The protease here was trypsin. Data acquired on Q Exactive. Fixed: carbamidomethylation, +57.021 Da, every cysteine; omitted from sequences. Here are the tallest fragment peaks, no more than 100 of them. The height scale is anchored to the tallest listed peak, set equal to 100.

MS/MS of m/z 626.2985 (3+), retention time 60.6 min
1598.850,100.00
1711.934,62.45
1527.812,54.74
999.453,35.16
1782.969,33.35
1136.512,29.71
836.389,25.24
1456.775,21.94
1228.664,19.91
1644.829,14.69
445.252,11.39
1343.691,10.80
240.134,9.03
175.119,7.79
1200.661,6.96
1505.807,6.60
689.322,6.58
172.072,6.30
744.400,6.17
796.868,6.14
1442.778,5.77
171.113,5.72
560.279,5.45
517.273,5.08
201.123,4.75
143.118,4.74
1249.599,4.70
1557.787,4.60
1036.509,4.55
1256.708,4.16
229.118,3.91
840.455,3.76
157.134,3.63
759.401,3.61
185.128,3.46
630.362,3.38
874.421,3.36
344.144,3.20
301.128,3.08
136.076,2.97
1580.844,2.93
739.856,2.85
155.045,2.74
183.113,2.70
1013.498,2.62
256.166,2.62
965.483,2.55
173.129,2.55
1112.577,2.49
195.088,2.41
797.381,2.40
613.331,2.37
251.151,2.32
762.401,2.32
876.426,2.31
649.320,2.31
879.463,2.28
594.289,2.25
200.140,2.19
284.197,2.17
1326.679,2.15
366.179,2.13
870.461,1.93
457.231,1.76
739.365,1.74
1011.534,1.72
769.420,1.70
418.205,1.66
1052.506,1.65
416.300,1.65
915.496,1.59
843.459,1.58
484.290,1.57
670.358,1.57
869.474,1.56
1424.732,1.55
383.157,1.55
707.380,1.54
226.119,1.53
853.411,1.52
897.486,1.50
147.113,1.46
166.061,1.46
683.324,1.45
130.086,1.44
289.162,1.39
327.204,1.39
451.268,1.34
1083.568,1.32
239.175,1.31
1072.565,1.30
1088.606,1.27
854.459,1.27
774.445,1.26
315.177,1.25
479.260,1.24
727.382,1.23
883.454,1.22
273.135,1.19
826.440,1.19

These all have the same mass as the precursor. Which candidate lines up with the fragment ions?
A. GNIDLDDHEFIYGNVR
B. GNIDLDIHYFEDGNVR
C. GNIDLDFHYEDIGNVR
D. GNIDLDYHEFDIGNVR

B
Matched b and y ion counts: 7 for A, 12 for B, 8 for C and 7 for D.

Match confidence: 0.99
Fragment matches: Imm-Y = 136.076, b2-NH3 = 155.045, b2 = 172.072, y1 = 175.119, int DLD = 344.144, int DIH = 366.179, b4-NH3 = 383.157, y4 = 445.252, int IDLD = 457.231, int LDIH = 479.260, y5 = 560.279, y6 = 689.322, y12++ = 739.365, y13++ = 796.868, y7 = 836.389, y14++ = 853.411, y8 = 999.453, y9 = 1136.512, y10 = 1249.599